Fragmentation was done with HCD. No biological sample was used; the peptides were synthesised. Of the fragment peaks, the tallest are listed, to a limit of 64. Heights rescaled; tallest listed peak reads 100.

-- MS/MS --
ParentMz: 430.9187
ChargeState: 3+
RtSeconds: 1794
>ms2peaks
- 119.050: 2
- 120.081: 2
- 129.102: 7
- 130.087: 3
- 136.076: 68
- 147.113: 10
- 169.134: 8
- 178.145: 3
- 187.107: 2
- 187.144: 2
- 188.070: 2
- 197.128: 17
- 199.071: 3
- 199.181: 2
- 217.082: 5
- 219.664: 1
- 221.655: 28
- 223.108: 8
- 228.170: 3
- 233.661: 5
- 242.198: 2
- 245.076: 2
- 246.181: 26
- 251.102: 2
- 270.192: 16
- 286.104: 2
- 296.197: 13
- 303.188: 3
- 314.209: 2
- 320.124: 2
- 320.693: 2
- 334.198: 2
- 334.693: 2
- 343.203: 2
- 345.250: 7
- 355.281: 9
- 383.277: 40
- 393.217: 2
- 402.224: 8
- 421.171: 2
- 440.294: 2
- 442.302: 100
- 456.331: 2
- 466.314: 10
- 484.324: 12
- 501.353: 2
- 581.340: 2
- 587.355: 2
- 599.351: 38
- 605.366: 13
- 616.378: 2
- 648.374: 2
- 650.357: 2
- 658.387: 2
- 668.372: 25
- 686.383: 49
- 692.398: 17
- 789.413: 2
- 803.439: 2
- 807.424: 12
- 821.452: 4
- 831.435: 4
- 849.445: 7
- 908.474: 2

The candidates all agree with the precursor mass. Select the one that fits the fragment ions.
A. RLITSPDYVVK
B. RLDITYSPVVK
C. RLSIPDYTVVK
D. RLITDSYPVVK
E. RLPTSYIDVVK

Option D, RLITDSYPVVK.

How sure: 99%
Fragment assignments: 147.113 (y1), 246.181 (y2), 345.250 (y3), 442.302 (y4), 221.655 (y4 2+), 605.366 (y5), 303.188 (y5 2+), 692.398 (y6), 807.424 (y7), 908.474 (y8), 270.192 (b2), 383.277 (b3), 484.324 (b4), 599.351 (b5), 686.383 (b6), 849.445 (b7), 129.102 (y1-H2O), 130.087 (y1-NH3), 228.170 (y2-H2O), 789.413 (y7-H2O), 466.314 (b4-H2O), 233.661 (b4-H2O 2+), 581.340 (b5-H2O), 668.372 (b6-H2O), 334.693 (b6-H2O 2+), 831.435 (b7-H2O), 242.198 (a2), 355.281 (a3), 456.331 (a4), 658.387 (a6), 821.452 (a7), 169.134 (int. PV-CO), 197.128 (int. PV), 199.071 (int. TD-H2O), 217.082 (int. TD), 223.108 (int. SY-CO), 251.102 (int. SY), 296.197 (int. PVV), 136.076 (imm. Y)